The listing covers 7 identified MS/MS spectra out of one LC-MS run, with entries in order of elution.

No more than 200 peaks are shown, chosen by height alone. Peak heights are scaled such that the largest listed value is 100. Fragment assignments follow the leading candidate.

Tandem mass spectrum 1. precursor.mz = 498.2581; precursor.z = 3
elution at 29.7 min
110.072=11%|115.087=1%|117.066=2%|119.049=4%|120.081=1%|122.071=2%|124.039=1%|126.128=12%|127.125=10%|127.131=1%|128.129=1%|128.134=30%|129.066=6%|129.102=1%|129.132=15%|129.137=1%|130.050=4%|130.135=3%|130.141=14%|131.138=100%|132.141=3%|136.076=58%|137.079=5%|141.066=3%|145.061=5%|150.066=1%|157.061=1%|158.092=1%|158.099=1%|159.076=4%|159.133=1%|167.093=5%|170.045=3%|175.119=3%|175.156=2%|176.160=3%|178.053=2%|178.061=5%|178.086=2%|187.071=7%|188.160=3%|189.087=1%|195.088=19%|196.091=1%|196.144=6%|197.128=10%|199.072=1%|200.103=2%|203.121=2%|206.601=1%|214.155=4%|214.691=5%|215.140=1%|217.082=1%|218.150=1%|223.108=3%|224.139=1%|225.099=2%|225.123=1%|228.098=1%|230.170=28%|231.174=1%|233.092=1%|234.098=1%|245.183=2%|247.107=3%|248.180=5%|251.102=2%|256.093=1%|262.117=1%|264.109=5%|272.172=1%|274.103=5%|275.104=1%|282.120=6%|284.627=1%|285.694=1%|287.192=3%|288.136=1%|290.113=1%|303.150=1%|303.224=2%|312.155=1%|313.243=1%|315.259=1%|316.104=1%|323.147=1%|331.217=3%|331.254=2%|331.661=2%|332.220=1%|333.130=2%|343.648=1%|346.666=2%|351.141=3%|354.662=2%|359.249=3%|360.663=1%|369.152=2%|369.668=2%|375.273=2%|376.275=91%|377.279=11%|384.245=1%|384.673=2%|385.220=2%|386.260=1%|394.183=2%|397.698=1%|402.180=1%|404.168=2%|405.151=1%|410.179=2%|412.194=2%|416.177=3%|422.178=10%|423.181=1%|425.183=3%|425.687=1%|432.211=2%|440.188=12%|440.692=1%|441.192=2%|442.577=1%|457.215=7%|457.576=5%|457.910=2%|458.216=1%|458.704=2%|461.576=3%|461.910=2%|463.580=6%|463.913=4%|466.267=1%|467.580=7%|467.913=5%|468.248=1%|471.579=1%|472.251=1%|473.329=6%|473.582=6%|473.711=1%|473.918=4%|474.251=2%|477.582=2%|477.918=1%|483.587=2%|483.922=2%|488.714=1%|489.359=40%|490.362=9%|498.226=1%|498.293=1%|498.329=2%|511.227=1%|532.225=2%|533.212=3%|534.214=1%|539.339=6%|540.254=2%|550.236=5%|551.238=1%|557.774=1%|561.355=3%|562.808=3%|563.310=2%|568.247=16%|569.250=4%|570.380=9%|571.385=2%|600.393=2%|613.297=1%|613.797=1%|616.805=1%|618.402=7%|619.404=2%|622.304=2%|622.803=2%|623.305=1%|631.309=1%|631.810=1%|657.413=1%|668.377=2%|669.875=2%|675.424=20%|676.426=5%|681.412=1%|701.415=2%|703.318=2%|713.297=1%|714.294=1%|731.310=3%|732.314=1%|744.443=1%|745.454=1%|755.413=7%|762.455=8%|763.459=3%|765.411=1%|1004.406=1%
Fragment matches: 376.275 [y1+ +K[TMT6plex]] | 489.359 [y2+ +I] | 245.183 [y2++] | 618.402 [y3+ +E] | 675.424 [y4+ +G] | 762.455 [y5+ +S] | 562.808 [y8++ +AQY] | 195.088 [b2+ +GH] | 282.120 [b3+ +S] | 369.152 [b4+ +S] | 440.188 [b5+ +A] | 568.247 [b6+ +Q] | 284.627 [b6++] | 731.310 [b7+ +Y] | 1004.406 [b10+ +SGE] | 359.249 [y1-NH3+] | 600.393 [y3-H2O+] | 657.413 [y4-H2O+] | 744.443 [y5-H2O+] | 264.109 [b3-H2O+] | 351.141 [b4-H2O+] | 422.178 [b5-H2O+] | 550.236 [b6-H2O+] | 713.297 [b7-H2O+] | 167.093 [a2+] | 412.194 [a5+] | 540.254 [a6+] | 703.318 [a7+] | 117.066 [internal SG-CO] | 141.066 [internal SA-H2O] | 145.061 [internal SG] | 159.076 [internal SA] | 187.071 [internal GE] | 200.103 [internal AQ] | 223.108 [internal YS-CO] | 225.099 [internal HS] | 233.092 [internal YS-H2O] | 251.102 [internal YS] | 256.093 [internal SGE-H2O] | 274.103 [internal SGE] | 110.072 [imm(H)] | 136.076 [imm(Y)] | 230.170 [whole tag] | 126.128 [tag reporter] | 127.125 [tag reporter] | 127.131 [tag reporter] | 128.129 [tag reporter] | 128.134 [tag reporter] | 129.132 [tag reporter] | 129.137 [tag reporter] | 130.135 [tag reporter] | 130.141 [tag reporter] | 131.138 [tag reporter] | 132.141 [tag reporter isotope] | 137.079 [imm(Y) isotope] | 196.091 [b2+ isotope] | 231.174 [whole tag isotope] | 275.104 [internal SGE isotope] | 377.279 [y1+ isotope] | 423.181 [b5-H2O+ isotope] | 441.192 [b5+ isotope] | 490.362 [y2+ isotope] | 551.238 [b6-H2O+ isotope] | 563.310 [y8++ isotope] | 569.250 [b6+ isotope] | 619.404 [y3+ isotope] | 676.426 [y4+ isotope] | 732.314 [b7+ isotope] | 763.459 [y5+ isotope]
Plausible peptides: {"GHSSAQYSGEIK[TMT6plex]": 0.99}
Mass error: +0.3 ppm | Intensity explained: 69% | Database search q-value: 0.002

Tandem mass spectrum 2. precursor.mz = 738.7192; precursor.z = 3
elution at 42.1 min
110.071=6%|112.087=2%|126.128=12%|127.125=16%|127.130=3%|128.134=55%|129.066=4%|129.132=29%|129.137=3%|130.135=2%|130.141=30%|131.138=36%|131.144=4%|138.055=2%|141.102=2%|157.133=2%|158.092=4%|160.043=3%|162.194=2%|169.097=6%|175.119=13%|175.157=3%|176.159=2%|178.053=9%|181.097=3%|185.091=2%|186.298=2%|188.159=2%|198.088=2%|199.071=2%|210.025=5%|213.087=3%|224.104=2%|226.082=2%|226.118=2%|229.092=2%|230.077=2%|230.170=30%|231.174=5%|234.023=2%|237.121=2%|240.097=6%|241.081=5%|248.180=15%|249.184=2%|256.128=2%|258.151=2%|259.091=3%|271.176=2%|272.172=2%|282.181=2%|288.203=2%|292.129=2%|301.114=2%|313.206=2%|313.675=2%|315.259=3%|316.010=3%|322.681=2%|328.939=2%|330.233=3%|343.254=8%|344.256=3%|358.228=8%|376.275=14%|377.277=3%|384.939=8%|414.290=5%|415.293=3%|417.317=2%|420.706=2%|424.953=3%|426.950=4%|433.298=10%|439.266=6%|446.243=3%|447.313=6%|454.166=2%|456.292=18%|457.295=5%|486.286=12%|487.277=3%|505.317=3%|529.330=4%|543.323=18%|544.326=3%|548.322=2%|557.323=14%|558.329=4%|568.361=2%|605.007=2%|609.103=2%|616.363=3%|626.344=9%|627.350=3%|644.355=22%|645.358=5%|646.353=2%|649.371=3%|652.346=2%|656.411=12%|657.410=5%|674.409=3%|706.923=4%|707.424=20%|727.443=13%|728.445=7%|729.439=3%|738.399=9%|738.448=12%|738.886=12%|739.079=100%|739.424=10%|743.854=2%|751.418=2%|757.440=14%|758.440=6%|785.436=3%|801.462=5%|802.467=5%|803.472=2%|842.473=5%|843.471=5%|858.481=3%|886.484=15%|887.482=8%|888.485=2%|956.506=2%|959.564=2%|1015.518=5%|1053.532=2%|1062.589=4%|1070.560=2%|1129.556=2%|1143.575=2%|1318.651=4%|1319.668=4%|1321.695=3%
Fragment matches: 175.119 [y1+ +R] | 288.203 [y2+ +I] | 456.292 [y4+ +PA] | 543.323 [y5+ +S] | 656.411 [y6+ +L] | 727.443 [y7+ +A] | 842.473 [y8+ +D] | 956.506 [y9+ +N] | 1070.560 [y10+ +N] | 358.228 [b1+ +[TMT6plex]-Q] | 486.286 [b2+ +Q] | 557.323 [b3+ +A] | 644.355 [b4+ +S] | 757.440 [b5+ +L] | 886.484 [b6+ +E] | 1015.518 [b7+ +E] | 1143.575 [b8+ +Q] | 158.092 [y1-NH3+] | 271.176 [y2-NH3+] | 439.266 [y4-NH3+] | 1053.532 [y10-NH3+] | 626.344 [b4-H2O+] | 330.233 [a1+] | 529.330 [a3+] | 616.363 [a4+] | 858.481 [a6+] | 141.102 [internal PA-CO] | 169.097 [internal PA] | 185.091 [internal SP] | 229.092 [internal NN] | 230.077 [internal ND] | 241.081 [internal EE-H2O] | 256.128 [internal SPA] | 259.091 [internal EE] | 282.181 [internal PAI] | 301.114 [internal NDA] | 112.087 [imm(R-NH3)] | 230.170 [whole tag] | 126.128 [tag reporter] | 127.125 [tag reporter] | 127.130 [tag reporter] | 128.134 [tag reporter] | 129.132 [tag reporter] | 129.137 [tag reporter] | 130.135 [tag reporter] | 130.141 [tag reporter] | 131.138 [tag reporter] | 131.144 [tag reporter] | 231.174 [whole tag isotope] | 457.295 [y4+ isotope] | 544.326 [y5+ isotope] | 558.329 [b3+ isotope] | 627.350 [b4-H2O+ isotope] | 645.358 [b4+ isotope] | 657.410 [y6+ isotope] | 728.445 [y7+ isotope] | 758.440 [b5+ isotope] | 843.471 [y8+ isotope] | 887.482 [b6+ isotope] | 888.485 [b6+ 2nd isotope]
Plausible peptides: {"[TMT6plex]-QQASLEEQNNDALSPAIR isolated at M+1": 0.99}
Intensity explained: 56% | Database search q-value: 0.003

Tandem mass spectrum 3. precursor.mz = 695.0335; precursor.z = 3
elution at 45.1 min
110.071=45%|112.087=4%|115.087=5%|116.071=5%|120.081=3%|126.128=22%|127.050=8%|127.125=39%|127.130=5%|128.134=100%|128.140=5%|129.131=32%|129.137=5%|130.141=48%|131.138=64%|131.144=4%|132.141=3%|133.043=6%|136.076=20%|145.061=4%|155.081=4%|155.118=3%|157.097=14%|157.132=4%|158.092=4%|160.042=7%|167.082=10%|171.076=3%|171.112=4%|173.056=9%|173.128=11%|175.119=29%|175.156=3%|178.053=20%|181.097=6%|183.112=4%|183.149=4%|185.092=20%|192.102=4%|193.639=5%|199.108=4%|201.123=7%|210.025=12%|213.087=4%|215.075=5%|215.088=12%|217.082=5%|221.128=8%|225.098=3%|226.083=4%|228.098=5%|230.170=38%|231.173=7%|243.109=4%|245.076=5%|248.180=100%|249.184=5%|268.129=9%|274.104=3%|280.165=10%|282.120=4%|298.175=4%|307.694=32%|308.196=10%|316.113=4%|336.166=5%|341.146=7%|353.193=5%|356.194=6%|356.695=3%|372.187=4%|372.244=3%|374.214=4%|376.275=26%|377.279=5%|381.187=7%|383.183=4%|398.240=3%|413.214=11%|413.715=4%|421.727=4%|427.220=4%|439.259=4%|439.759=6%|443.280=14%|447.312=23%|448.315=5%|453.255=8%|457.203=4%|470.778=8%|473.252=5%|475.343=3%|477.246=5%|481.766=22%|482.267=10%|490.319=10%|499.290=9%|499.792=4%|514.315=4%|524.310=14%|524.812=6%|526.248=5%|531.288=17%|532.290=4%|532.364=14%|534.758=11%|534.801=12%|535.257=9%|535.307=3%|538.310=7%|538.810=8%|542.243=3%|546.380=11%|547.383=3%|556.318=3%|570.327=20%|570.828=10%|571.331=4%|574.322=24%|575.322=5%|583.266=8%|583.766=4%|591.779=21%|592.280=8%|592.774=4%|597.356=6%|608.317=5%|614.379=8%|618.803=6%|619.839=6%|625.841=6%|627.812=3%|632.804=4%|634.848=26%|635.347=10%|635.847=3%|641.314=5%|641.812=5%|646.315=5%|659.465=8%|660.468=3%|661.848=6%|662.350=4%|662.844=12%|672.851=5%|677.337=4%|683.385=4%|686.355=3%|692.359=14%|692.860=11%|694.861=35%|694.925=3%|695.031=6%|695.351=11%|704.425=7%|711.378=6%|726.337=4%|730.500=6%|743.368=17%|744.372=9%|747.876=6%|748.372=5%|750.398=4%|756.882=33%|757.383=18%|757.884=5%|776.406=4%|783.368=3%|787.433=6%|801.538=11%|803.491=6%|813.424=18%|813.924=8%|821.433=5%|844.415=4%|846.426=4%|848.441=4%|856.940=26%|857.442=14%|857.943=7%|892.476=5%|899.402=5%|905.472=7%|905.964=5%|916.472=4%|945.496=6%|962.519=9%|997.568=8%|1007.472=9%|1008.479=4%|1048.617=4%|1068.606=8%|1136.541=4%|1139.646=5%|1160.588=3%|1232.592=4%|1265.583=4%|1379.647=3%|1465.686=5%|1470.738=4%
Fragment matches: 175.119 [y1+ +R] | 531.288 [y4+ +QVE] | 646.315 [y5+ +D] | 743.368 [y6+ +P] | 372.187 [y6++] | 844.415 [y7+ +T] | 1007.472 [y8+ +Y] | 193.639 [b1++ +[TMT6plex]-R] | 614.379 [b3+ +LD] | 307.694 [b3++] | 453.255 [b5++ +YQ] | 962.519 [b6+ +G] | 481.766 [b6++] | 538.310 [b7++ +I] | 619.839 [b8++ +Y] | 776.406 [b11++ +TPD] | 158.092 [y1-NH3+] | 726.337 [y6-NH3+] | 783.368 [y13-H2O++] | 597.356 [b3-NH3+] | 945.496 [b6-NH3+] | 473.252 [b6-NH3++] | 661.848 [b9-NH3++] | 112.087 [imm(R-NH3)] | 136.076 [imm(Y)] | 230.170 [whole tag] | 126.128 [tag reporter] | 127.125 [tag reporter] | 127.130 [tag reporter] | 128.134 [tag reporter] | 128.140 [tag reporter] | 129.131 [tag reporter] | 129.137 [tag reporter] | 130.141 [tag reporter] | 131.138 [tag reporter] | 131.144 [tag reporter] | 132.141 [tag reporter isotope] | 231.173 [whole tag isotope] | 308.196 [b3++ isotope] | 482.267 [b6++ isotope] | 532.290 [y4+ isotope] | 538.810 [b7++ isotope] | 662.350 [b9-NH3++ isotope] | 744.372 [y6+ isotope] | 1008.479 [y8+ isotope]
Plausible peptides: {"[TMT6plex]-RLDYQGIYTPDQVER isolated at M+1": 0.99}
Intensity explained: 34% | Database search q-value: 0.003

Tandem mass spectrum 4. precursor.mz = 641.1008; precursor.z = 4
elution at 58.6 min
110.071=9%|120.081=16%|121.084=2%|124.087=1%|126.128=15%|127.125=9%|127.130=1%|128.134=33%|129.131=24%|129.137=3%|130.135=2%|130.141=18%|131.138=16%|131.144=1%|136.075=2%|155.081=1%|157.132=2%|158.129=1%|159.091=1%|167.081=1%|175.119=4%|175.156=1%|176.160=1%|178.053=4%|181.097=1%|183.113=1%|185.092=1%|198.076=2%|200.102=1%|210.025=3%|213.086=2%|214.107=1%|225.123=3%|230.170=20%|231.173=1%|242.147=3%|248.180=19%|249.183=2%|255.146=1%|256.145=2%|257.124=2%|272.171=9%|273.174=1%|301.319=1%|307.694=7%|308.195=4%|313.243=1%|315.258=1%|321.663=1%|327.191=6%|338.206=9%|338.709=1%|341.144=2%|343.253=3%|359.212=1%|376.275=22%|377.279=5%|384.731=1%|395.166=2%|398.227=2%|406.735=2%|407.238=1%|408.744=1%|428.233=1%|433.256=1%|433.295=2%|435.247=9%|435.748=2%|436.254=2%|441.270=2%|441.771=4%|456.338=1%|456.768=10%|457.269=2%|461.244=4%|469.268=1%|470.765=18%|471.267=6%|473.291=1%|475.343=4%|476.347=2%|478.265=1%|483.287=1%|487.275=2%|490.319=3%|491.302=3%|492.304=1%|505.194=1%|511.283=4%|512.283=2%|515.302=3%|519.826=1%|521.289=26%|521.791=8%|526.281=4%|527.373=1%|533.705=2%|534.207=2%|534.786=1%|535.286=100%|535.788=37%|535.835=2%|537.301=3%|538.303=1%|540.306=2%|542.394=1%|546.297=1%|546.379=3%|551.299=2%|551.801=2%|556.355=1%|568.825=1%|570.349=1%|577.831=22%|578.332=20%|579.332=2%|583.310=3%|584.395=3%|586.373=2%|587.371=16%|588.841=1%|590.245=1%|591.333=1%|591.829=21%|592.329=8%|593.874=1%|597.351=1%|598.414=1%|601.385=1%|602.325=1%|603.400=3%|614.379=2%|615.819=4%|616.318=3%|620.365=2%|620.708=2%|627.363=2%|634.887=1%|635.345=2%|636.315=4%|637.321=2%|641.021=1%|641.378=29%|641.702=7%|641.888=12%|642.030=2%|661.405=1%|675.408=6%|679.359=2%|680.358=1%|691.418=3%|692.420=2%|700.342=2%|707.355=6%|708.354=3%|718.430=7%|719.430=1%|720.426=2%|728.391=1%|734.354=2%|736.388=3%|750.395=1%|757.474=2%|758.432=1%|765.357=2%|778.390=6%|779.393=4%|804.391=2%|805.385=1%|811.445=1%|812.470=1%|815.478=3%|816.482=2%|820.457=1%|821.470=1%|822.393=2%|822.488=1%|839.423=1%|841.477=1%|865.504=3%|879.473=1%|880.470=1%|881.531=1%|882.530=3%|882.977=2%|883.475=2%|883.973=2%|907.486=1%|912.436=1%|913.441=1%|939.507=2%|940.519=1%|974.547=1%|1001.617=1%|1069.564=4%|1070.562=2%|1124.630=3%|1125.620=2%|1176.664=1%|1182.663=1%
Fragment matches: 376.275 [y1+ +K[TMT6plex]] | 475.343 [y2+ +V] | 603.400 [y3+ +Q] | 718.430 [y4+ +D] | 815.478 [y5+ +P] | 487.275 [y7++ +SA] | 551.299 [y19++++] | 359.212 [b1+ +[TMT6plex]-E] | 636.315 [b3+ +YN] | 707.355 [b4+ +A] | 778.390 [b5+ +A] | 586.373 [y3-NH3+] | 435.247 [y6-NH3++] | 679.359 [a4+] | 750.395 [a5+] | 120.081 [imm(F)] | 136.075 [imm(Y)] | 230.170 [whole tag] | 126.128 [tag reporter] | 127.125 [tag reporter] | 127.130 [tag reporter] | 128.134 [tag reporter] | 129.131 [tag reporter] | 129.137 [tag reporter] | 130.135 [tag reporter] | 130.141 [tag reporter] | 131.138 [tag reporter] | 131.144 [tag reporter] | 121.084 [imm(F) isotope] | 231.173 [whole tag isotope] | 377.279 [y1+ isotope] | 435.748 [y6-NH3++ isotope] | 476.347 [y2+ isotope] | 637.321 [b3+ isotope] | 680.358 [a4+ isotope] | 708.354 [b4+ isotope] | 719.430 [y4+ isotope] | 779.393 [b5+ isotope] | 816.482 [y5+ isotope]
Plausible peptides: {"[TMT6plex]-EYNAAPPLQGFGISAPDQVK[TMT6plex] isolated at M+1": 0.98}
Intensity explained: 29% | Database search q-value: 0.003

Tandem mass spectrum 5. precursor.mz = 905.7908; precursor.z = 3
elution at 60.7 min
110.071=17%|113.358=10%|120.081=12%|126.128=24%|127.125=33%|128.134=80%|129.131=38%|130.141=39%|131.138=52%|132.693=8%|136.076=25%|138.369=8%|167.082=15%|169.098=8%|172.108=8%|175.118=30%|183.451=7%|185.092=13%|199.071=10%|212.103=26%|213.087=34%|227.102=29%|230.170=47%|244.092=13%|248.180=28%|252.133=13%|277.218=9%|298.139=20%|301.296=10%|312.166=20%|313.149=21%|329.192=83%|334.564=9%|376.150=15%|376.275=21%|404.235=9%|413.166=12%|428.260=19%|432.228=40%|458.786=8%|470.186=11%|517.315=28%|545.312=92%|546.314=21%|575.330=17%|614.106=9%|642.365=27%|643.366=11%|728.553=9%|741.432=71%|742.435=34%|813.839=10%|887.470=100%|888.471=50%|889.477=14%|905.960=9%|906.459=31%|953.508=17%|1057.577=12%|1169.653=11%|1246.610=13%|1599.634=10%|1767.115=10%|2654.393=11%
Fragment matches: 175.118 [y1+ +R] | 329.192 [y3+ +PG] | 428.260 [y4+ +V] | 575.330 [y5+ +F] | 887.470 [y8+ +PNT] | 1057.577 [y10+ +GI] | 432.228 [b2+ +[TMT6plex]-DS] | 545.312 [b3+ +I] | 642.365 [b4+ +P] | 741.432 [b5+ +V] | 953.508 [b7+ +PD] | 312.166 [y3-NH3+] | 404.235 [a2+] | 517.315 [a3+] | 185.092 [internal PD-CO] | 212.103 [internal PN] | 213.087 [internal PD] | 227.102 [internal EP] | 244.092 [internal ADG] | 298.139 [internal PEA] | 313.149 [internal PNT] | 376.150 [internal PDY] | 413.166 [internal PEAD] | 470.186 [internal PEADG] | 120.081 [imm(F)] | 136.076 [imm(Y)] | 230.170 [whole tag] | 126.128 [tag reporter] | 127.125 [tag reporter] | 128.134 [tag reporter] | 129.131 [tag reporter] | 130.141 [tag reporter] | 131.138 [tag reporter] | 546.314 [b3+ isotope] | 643.366 [b4+ isotope] | 742.435 [b5+ isotope] | 888.471 [y8+ isotope] | 889.477 [y8+ 2nd isotope]
Plausible peptides: {"[TMT6plex]-DSIPVPDYEPEADGIPNTFVPGR isolated at M+1": 0.99}
Intensity explained: 80% | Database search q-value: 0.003

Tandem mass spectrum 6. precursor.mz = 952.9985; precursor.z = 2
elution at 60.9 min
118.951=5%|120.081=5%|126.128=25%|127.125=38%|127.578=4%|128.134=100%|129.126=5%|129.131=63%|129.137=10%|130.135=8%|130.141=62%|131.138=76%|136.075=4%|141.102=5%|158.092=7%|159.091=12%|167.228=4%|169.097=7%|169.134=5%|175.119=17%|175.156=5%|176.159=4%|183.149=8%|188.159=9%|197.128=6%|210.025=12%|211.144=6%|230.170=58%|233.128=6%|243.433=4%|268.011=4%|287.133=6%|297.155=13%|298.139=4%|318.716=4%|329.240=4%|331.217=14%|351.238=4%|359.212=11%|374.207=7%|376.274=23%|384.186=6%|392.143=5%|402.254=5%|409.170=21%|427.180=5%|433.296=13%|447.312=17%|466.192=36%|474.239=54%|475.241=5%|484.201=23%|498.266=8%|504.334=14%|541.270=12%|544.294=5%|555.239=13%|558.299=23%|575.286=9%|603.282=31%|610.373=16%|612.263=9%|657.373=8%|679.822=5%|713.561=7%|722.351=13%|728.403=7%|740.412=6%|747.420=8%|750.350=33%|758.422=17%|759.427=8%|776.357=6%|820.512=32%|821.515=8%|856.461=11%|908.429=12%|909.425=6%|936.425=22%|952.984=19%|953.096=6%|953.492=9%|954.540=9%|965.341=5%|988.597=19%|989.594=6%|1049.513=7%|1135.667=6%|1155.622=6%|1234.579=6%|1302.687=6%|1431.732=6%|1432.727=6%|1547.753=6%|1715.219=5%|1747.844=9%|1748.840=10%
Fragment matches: 175.119 [y1+ +R] | 558.299 [y5+] | 728.403 [y7+ +GL] | 856.461 [y8+ +Q] | 1155.622 [y10+ +WL] | 1302.687 [y11+ +F] | 1431.732 [y12+ +E] | 359.212 [b1+ +[TMT6plex]-E] | 474.239 [b2+ +D] | 603.282 [b3+ +E] | 750.350 [b4+ +F] | 936.425 [b5+ +W] | 1049.513 [b6+ +L] | 1234.579 [b8+ +QG] | 158.092 [y1-NH3+] | 541.270 [y5-NH3+] | 331.217 [a1+] | 575.286 [a3+] | 722.351 [a4+] | 908.429 [a5+] | 952.984 [precursor++] | 287.133 [internal AQS] | 297.155 [internal PAQ] | 384.186 [internal PAQS] | 392.143 [internal DEF] | 120.081 [imm(F)] | 159.091 [imm(W)] | 230.170 [whole tag] | 126.128 [tag reporter] | 127.125 [tag reporter] | 128.134 [tag reporter] | 129.126 [tag reporter] | 129.131 [tag reporter] | 129.137 [tag reporter] | 130.135 [tag reporter] | 130.141 [tag reporter] | 131.138 [tag reporter] | 475.241 [b2+ isotope] | 909.425 [a5+ isotope] | 953.492 [precursor++ isotope] | 1432.727 [y12+ isotope]
Plausible peptides: {"[TMT6plex]-EDEFWLQGLPAQSR": 0.90}
Mass error: +10.1 ppm | Intensity explained: 62% | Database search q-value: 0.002

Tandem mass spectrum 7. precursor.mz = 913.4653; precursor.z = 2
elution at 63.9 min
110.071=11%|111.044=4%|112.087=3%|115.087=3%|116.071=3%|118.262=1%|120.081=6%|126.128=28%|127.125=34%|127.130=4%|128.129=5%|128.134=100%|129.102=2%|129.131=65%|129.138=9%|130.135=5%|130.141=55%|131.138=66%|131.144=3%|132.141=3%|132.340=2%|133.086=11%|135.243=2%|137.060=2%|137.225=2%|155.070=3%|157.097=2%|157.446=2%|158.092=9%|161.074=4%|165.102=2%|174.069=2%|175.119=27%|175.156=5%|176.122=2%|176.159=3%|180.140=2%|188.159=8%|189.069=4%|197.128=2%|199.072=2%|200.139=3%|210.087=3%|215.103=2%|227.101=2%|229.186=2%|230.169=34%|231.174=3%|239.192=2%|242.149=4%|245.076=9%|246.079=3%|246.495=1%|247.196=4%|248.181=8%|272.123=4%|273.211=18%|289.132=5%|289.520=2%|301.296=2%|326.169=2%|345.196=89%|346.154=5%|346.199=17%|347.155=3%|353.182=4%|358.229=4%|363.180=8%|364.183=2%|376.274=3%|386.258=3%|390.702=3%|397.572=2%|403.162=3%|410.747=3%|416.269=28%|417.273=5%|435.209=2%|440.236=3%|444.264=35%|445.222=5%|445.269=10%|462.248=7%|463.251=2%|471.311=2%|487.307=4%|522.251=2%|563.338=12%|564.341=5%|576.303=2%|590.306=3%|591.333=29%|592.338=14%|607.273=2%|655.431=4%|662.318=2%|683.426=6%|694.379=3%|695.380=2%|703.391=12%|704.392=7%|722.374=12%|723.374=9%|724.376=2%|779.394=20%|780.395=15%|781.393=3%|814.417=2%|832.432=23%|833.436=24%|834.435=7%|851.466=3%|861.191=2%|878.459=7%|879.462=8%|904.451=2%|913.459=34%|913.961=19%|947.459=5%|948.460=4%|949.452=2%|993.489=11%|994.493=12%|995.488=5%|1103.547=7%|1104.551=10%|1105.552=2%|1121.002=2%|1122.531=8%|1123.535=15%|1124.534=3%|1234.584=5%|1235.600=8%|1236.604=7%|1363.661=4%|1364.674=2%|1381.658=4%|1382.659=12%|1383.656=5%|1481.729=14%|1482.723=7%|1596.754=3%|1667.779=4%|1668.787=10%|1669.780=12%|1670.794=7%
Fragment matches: 175.119 [y1+ +R] | 363.180 [y3+ +GM] | 462.248 [y4+ +V] | 590.306 [y5+ +Q] | 703.391 [y6+ +L] | 832.432 [y7+ +E] | 947.459 [y8+ +D] | 1103.547 [y10+ +GV] | 1234.584 [y11+ +M] | 1381.658 [y12+ +F] | 345.196 [b1+ +[TMT6plex]-D] | 444.264 [b2+ +V] | 591.333 [b3+ +F] | 722.374 [b4+ +M] | 779.394 [b5+ +G] | 878.459 [b6+ +V] | 993.489 [b7+ +D] | 1122.531 [b8+ +E] | 1363.661 [b10+ +LQ] | 158.092 [y1-NH3+] | 289.132 [y2-NH3+] | 346.154 [y3-NH3+] | 445.222 [y4-NH3+] | 814.417 [y7-H2O+] | 416.269 [a2+] | 563.338 [a3+] | 694.379 [a4+] | 904.451 [precursor-NH3++] | 129.102 [internal GV-CO] | 157.097 [internal GV] | 161.074 [internal MG-CO] | 189.069 [internal MG] | 215.103 [internal VD] | 242.149 [internal LQ] | 245.076 [internal DE] | 272.123 [internal GVD] | 403.162 [internal MGVD] | 112.087 [imm(R-NH3)] | 120.081 [imm(F)] | 230.169 [whole tag] | 126.128 [tag reporter] | 127.125 [tag reporter] | 127.130 [tag reporter] | 128.129 [tag reporter] | 128.134 [tag reporter] | 129.131 [tag reporter] | 129.138 [tag reporter] | 130.135 [tag reporter] | 130.141 [tag reporter] | 131.138 [tag reporter] | 131.144 [tag reporter] | 132.141 [tag reporter isotope] | 176.122 [y1+ isotope] | 231.174 [whole tag isotope] | 246.079 [internal DE isotope] | 346.199 [b1+ isotope] | 364.183 [y3+ isotope] | 417.273 [a2+ isotope] | 445.269 [b2+ isotope] | 463.251 [y4+ isotope] | 564.341 [a3+ isotope] | 592.338 [b3+ isotope] | 695.380 [a4+ isotope] | 704.392 [y6+ isotope] | 723.374 [b4+ isotope] | 724.376 [b4+ 2nd isotope] | 780.395 [b5+ isotope] | 781.393 [b5+ 2nd isotope] | 833.436 [y7+ isotope] | 834.435 [y7+ 2nd isotope] | 879.462 [b6+ isotope] | 948.460 [y8+ isotope] | 994.493 [b7+ isotope] | 995.488 [b7+ 2nd isotope] | 1104.551 [y10+ isotope] | 1105.552 [y10+ 2nd isotope] | 1123.535 [b8+ isotope] | 1124.534 [b8+ 2nd isotope] | 1364.674 [b10+ isotope] | 1382.659 [y12+ isotope] | 1383.656 [y12+ 2nd isotope]
Plausible peptides: {"[TMT6plex]-DVFMGVDELQVGMR isolated at M+1": 0.99}
Intensity explained: 77% | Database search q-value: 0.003

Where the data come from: Cleaved with trypsin.